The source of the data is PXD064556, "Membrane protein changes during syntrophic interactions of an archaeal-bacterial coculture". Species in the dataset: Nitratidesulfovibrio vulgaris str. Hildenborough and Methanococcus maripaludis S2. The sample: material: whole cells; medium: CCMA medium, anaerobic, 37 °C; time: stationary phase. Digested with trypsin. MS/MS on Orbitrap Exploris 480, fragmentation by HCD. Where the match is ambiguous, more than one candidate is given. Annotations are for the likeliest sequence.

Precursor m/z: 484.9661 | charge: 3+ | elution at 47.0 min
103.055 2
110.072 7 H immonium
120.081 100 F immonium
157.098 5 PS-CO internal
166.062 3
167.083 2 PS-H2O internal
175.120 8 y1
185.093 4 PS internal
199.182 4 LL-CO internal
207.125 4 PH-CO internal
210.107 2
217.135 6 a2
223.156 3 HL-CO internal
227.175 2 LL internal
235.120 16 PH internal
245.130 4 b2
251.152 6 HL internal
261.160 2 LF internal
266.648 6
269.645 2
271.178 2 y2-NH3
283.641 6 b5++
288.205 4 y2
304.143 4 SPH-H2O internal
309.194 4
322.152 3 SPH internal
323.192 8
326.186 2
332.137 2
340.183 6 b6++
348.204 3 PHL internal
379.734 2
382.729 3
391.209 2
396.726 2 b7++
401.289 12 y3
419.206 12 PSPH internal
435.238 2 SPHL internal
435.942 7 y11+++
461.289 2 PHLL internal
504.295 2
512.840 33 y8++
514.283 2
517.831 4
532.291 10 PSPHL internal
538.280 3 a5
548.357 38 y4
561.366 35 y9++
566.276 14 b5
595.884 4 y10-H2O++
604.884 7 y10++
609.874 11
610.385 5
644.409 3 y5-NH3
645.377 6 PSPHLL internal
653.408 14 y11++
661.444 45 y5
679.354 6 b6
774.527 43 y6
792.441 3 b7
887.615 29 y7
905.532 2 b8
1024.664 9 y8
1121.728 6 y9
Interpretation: FPSPHLLLFLLR
Chance of being right: 99%
PTMs: none
Calculated monoisotopic mass: 1451.8653 Da
Bonds covered: 11 of 11
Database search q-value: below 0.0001
Source protein: Spermatogenesis-associated protein 20-like TRX domain-containing protein (DVU_0725, Q72E54)